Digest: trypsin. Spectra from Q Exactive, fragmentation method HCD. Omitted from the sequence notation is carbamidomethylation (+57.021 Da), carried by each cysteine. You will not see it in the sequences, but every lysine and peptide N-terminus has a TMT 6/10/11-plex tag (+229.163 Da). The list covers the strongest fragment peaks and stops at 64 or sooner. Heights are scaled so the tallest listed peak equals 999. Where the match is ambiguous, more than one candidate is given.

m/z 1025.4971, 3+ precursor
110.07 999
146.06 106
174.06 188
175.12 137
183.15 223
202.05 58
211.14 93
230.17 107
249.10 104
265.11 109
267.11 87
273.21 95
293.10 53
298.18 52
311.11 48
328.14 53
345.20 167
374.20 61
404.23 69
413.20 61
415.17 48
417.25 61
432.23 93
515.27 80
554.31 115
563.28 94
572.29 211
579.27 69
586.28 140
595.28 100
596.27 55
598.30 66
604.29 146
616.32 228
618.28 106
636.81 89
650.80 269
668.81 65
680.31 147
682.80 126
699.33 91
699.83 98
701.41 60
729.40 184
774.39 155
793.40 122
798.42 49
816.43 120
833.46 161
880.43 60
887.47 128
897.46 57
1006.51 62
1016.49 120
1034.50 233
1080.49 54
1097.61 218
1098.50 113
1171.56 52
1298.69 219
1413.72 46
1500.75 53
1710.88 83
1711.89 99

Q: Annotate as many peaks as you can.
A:
* 110.07 = imm. H
* 1034.50 = b7-CH4SO+
* 616.32 = b4-CH4SO+
* 183.15 = PL-CO internal
* 1298.69 = y12+
* 1097.61 = y9+
* 729.40 = b5-CH4SO+
* 345.20 = b1+
* 774.39 = y6+
* 680.31 = b4+
* 175.12 = y1+
* 887.47 = y7+
* 682.80 = b9++
* 793.40 = b5+
* 816.43 = b6-CH4SO+
* 554.31 = y4+
* 1098.50 = b7+
* 230.17 = intact tag
* 618.28 = b8++
* 249.10 = HE-H2O internal
* 1711.89 = y16+ isotope
* 211.14 = PL internal
* 432.23 = b2+
* 267.11 = HE internal
* 1710.88 = y16+
* 515.27 = b3-CH4SO+
* 404.23 = a2+
* 579.27 = b3+
* 413.20 = PLSD internal
* 417.25 = y3+
* 880.43 = b6+
* 1080.49 = b7-H2O+
* 1500.75 = y14+
* 298.18 = PLS internal
* 1171.56 = b8-CH4SO+
* 798.42 = y15-H2O++
* 1413.72 = y13+

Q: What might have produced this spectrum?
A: DSM(ox)TISW(diox)HEPLSDGGSPILGYHIER
Estimated probability: 90%

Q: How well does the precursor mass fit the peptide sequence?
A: +1.3 ppm, based on a calculated m/z of 1025.4957.

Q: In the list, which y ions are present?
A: y1, y3, y4, y6, y7, y9, y12, y13, y14 and y16.

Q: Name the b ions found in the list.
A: b1, b2, b3, b4, b5, b6, b7, b8 and b9.